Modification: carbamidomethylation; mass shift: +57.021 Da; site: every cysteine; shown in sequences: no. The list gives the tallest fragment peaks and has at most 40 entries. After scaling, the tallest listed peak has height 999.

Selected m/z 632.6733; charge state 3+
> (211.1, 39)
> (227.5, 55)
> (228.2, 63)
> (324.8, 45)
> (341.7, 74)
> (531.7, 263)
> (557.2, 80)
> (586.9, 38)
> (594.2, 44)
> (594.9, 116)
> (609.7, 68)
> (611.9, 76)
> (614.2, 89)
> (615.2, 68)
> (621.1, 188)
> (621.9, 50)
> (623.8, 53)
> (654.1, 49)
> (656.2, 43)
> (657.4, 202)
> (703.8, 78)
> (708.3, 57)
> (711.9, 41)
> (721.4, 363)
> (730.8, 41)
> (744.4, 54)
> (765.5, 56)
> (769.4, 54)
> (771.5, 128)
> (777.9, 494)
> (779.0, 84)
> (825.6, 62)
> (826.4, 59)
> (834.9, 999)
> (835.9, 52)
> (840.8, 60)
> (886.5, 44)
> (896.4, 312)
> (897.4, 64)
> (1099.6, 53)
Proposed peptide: NLNIQTIVAATESGHTAR 90%
Chemical formula: C79H134N26O28
Precursor mass error: +6.3 ppm
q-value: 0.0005
Protein's organism: Trichococcus patagoniensis
Explained peaks: 1099.6 = y11+, 657.4 = y13++, 721.4 = y14++, 777.9 = y15++, 834.9 = y16++, 594.9 = y17+++, 896.4 = b8+, 211.1 = b2-NH3+, 897.4 = b8+ 13C

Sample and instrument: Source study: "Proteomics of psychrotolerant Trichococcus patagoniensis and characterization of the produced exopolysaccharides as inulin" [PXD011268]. Source organism: Trichococcus patagoniensis. Experimental condition: strain: DSM 18806T; material: cells; treatment: growth at 30 °C; extract: French press lysate, in-gel tryptic digest; fraction: gel slice b. The enzyme used for digestion was trypsin. Instrument: LTQ Orbitrap (fragmentation by CID). Fragment m/z values are accurate only to about 0.5.